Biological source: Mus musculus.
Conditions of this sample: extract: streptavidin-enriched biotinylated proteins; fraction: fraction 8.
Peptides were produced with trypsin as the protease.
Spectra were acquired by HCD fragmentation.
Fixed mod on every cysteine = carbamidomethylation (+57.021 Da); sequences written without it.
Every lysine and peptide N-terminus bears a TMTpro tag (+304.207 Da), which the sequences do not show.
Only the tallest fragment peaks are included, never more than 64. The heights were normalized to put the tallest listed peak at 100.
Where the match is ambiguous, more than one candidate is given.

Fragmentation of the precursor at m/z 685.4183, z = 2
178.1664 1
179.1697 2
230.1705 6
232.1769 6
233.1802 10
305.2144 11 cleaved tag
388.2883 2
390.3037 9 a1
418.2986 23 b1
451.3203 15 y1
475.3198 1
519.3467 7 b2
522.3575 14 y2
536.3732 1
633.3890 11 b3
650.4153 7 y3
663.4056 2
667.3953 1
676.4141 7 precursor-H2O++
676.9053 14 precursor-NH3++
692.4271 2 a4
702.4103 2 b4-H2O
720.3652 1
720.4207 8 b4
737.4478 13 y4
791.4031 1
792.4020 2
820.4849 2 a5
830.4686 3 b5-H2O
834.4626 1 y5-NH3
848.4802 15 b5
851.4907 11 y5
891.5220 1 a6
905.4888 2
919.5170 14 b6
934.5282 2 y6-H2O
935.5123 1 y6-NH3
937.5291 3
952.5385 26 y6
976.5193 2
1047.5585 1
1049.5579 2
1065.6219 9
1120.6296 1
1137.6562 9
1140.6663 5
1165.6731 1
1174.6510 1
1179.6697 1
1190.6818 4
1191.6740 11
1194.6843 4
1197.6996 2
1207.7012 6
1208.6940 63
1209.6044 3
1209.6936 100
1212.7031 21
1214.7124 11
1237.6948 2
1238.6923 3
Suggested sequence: LTNSQAK
Match confidence: high, 99%
Chemical formula: C47[13C]14H106N12[15N]4O18; Monoisotopic mass: 1368.8222 Da; Error: -0.1 ppm; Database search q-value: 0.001; Protein match: WD repeat-containing protein 81 (Wdr81, Q5ND34); Organism: Mus musculus; Order taken from the database: none